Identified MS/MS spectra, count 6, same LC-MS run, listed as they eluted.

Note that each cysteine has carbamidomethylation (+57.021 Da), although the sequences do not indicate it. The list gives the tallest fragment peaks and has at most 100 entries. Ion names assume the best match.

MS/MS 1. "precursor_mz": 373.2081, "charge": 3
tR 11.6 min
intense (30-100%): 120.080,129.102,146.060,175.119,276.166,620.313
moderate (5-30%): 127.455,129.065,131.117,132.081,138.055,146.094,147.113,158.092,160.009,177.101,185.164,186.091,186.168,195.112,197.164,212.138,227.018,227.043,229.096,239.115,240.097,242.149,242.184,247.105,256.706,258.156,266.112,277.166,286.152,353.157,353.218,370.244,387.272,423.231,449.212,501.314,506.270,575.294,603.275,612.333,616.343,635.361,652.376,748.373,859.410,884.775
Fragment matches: 175.119 = y1 +R, 276.166 = y2 +T, 423.231 = y3 +F, 506.270 = y4 +T[Dehydrated], 620.313 = y5 +N, 748.373 = y6 +Q, 242.184 = b2 +KI, 370.244 = b3 +Q, 158.092 = y1-NH3, 258.156 = y2-H2O, 859.410 = y7-NH3, 353.218 = b3-NH3, 120.080 = imm. F
Rank 1: KIQQNT[Dehydrated]FTR
ID confidence: 0.90
Chemical formula: C49H80N16O14; Matched intensity: 39%; Bonds covered: 7 of 8; Order not fixed by the main ion series: K1-I2

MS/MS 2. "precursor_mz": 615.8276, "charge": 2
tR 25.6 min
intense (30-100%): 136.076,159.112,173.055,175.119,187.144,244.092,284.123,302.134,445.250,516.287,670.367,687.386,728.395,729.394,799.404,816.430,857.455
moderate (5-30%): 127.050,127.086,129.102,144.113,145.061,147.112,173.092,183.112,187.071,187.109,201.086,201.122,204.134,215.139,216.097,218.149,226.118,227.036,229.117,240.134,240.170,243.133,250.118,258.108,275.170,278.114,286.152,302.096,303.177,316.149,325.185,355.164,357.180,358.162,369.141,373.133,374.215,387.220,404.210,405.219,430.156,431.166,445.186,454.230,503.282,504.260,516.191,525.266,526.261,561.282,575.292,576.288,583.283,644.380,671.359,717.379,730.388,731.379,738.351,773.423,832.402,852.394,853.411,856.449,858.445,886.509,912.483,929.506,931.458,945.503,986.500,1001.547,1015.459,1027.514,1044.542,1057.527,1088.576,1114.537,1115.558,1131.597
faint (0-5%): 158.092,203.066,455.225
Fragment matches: 175.119 = y1 +R, 303.177 = y2 +Q, 374.215 = y3 +A, 445.250 = y4 +A, 516.287 = y5 +A, 687.386 = y6 +K[Carbamyl], 816.430 = y7 +E, 929.506 = y8 +L, 1044.542 = y9 +D, 187.109 = b2 +VS, 302.134 = b3 +D, 158.092 = y1-NH3, 286.152 = y2-NH3, 670.367 = y6-NH3, 799.404 = y7-NH3, 912.483 = y8-NH3, 1027.514 = y9-NH3, 1114.537 = y10-NH3, 284.123 = b3-H2O, 159.112 = a2, 316.149 = int(SDL), 358.162 = int(DLE)
Rank 1: VSDLEK[Carbamyl]AAAQR
ID confidence: 0.90
Chemical formula: C50H87N17O19; Matched intensity: 33%; Bonds covered: 9 of 10; Protein: Spectrin alpha chain, non-erythrocytic 1 (SPTAN1, Q13813); Order not fixed by the main ion series: V1-S2

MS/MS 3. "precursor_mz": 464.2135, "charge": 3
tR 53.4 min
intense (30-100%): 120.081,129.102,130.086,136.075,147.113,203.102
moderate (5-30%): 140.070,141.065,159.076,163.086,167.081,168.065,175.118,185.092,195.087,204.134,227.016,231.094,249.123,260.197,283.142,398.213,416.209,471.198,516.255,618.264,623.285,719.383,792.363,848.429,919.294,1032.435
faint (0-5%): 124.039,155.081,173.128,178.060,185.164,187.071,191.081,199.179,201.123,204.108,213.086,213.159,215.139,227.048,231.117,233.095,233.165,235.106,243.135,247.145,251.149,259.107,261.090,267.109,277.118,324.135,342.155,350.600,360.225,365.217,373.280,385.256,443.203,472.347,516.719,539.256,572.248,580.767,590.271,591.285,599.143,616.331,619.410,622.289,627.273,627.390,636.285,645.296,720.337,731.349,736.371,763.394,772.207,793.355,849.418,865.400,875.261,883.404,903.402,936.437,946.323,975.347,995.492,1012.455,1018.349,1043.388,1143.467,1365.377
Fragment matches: 147.113 = y1 +K, 260.197 = y2 +I, 373.280 = y3 +L, 472.347 = y4 +V, 619.410 = y5 +F, 580.767 = y9^2, 645.296 = y10^2 +E, 231.094 = b2 +TE, 772.207 = b6, 919.294 = b7 +F, 1018.349 = b8 +V, 129.102 = y1-H2O, 130.086 = y1-NH3, 1012.455 = y8-NH3, 572.248 = y9-NH3^2, 636.285 = y10-H2O^2, 213.086 = b2-H2O, 203.102 = a2, 360.225 = int(FVL), 120.081 = imm. F
Rank 1: TEMENEFVLIK, carrying a calcium ion in place of two protons (+37.947 Da) at an undetermined site
ID confidence: 0.90
Protein: Keratin, type II cytoskeletal 8 (KRT8, P05787)

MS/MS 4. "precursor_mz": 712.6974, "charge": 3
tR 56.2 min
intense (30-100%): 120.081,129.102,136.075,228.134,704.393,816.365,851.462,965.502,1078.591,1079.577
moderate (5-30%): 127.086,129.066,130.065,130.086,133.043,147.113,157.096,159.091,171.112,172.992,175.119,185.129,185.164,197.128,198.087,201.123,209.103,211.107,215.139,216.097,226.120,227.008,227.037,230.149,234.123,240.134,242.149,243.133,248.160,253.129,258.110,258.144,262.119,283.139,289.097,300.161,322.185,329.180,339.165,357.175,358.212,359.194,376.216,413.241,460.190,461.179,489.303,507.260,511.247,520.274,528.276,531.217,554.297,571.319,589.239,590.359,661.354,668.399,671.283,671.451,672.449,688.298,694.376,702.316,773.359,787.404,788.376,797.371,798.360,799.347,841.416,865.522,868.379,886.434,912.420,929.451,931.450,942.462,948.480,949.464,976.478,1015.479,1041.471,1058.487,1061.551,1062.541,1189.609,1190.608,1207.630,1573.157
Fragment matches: 147.113 = y1 +K, 248.160 = y2 +T, 376.216 = y3 +Q, 489.303 = y4 +L, 704.393 = y6 +NT, 851.462 = y7 +F, 965.502 = y8 +N, 1078.591 = y9 +I, 1207.630 = y10 +E, 228.134 = b2 +VQ, 357.175 = b3 +E, 528.276 = b4 +K[Carbamyl], 816.365 = b6 +CQ, 929.451 = b7 +L, 1058.487 = b8 +E, 129.102 = y1-H2O, 130.086 = y1-NH3, 230.149 = y2-H2O, 358.212 = y3-H2O, 359.194 = y3-NH3, 948.480 = y8-NH3, 1061.551 = y9-NH3, 1189.609 = y10-H2O, 1190.608 = y10-NH3, 211.107 = b2-NH3, 339.165 = b3-H2O, 511.247 = b4-NH3, 671.283 = b5-NH3, 798.360 = b6-H2O, 799.347 = b6-NH3, 912.420 = b7-NH3, 1041.471 = b8-NH3, 329.180 = a3, 197.128 = int(TL-H2O), 198.087 = int(NT-H2O), 215.139 = int(TL), 216.097 = int(NT), 234.123 = int(NF-CO), 242.149 = int(QL), 243.133 = int(LE), 258.110 = int(QE), 262.119 = int(NF), 289.097 = int(CQ), 461.179 = int(EK[Carbamyl]C), 589.239 = int(QEK[Carbamyl]C), 120.081 = imm. F, 133.043 = imm. C(cam)
Rank 1: VQEK[Carbamyl]CQLEINFNTLQTK
ID confidence: 0.90
Chemical formula: C91H150N26O31S; Matched intensity: 59%; Bonds covered: 13 of 16; Order not fixed by the main ion series: V1-Q2, C5-Q6, N12-T13

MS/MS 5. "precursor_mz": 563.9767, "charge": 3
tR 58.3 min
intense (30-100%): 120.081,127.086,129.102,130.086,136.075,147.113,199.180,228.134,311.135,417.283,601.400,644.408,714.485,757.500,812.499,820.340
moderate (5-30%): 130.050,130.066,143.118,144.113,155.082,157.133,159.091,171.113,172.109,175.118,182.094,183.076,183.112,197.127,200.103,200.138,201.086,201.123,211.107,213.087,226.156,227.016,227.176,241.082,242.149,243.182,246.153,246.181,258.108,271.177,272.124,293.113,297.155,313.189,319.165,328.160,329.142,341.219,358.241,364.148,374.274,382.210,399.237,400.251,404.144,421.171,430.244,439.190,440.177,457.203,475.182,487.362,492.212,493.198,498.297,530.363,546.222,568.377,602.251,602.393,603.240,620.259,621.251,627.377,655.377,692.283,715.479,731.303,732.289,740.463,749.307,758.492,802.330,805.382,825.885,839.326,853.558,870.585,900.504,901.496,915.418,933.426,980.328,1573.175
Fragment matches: 147.113 = y1 +K, 246.181 = y2 +V, 417.283 = y3 +K[Carbamyl], 530.363 = y4 +I, 644.408 = y5 +N, 757.500 = y6 +L, 870.585 = y7 +L, 200.103 = b2 +QA, 328.160 = b3 +Q, 457.203 = b4 +E, 620.259 = b5 +Y, 749.307 = b6 +E, 820.340 = b7 +A, 933.426 = b8 +L, 129.102 = y1-H2O, 130.086 = y1-NH3, 400.251 = y3-NH3, 627.377 = y5-NH3, 740.463 = y6-NH3, 853.558 = y7-NH3, 182.094 = b2-H2O, 183.076 = b2-NH3, 311.135 = b3-NH3, 439.190 = b4-H2O, 440.177 = b4-NH3, 602.251 = b5-H2O, 603.240 = b5-NH3, 731.303 = b6-H2O, 732.289 = b6-NH3, 802.330 = b7-H2O, 915.418 = b8-H2O, 172.109 = a2, 199.180 = int(LL-CO), 200.138 = int(LN-CO), 201.086 = int(EA), 227.176 = int(LL), 228.134 = int(LN), 243.182 = int(K[Carbamyl]V-CO), 258.108 = int(QE), 271.177 = int(K[Carbamyl]V), 293.113 = int(EY), 329.142 = int(AQE), 341.219 = int(LLN), 364.148 = int(YEA), 399.237 = int(NIK[Carbamyl]), 421.171 = int(QEY), 136.075 = imm. Y
Rank 1: QAQEYEALLNIK[Carbamyl]VK
ID confidence: 0.90
Chemical formula: C75H124N20O24; Matched intensity: 61%; Bonds covered: 12 of 13; Protein: Keratin, type I cytoskeletal 18 (KRT18, P05783); Order not fixed by the main ion series: Q1-A2

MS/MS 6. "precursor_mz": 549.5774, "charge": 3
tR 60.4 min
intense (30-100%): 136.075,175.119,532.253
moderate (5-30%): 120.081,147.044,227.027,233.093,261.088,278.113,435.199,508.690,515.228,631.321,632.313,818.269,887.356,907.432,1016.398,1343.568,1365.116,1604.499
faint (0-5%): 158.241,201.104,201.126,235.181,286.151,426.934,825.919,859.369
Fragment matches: 175.119 = y1 +R, 435.199 = y3 +ME, 532.253 = y4 +P, 631.321 = y5 +V, 278.113 = b2 +YN, 887.356 = b7, 1016.398 = b8 +E, 1343.568 = b11 +VPM, 286.151 = y2-H2O, 515.228 = y4-NH3, 261.088 = b2-NH3, 859.369 = a7, 120.081 = imm. F, 136.075 = imm. Y
Rank 1: YNFPVEVEVPMER + a calcium ion in place of two protons (+37.947 Da) (site open)
ID confidence: 0.90
Protein: DNA-dependent protein kinase catalytic subunit (PRKDC, P78527)

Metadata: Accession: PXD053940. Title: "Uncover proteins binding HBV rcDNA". The analysed material came from Homo sapiens. Sample conditions: strain: HepG2-NTCP-K7; material: cell extract; time: 5 min; extract: streptavidin bead pull-down, urea elution. Cleavage enzyme: trypsin. Fragmentation was carried out by HCD, with Orbitrap Exploris 480 as the instrument.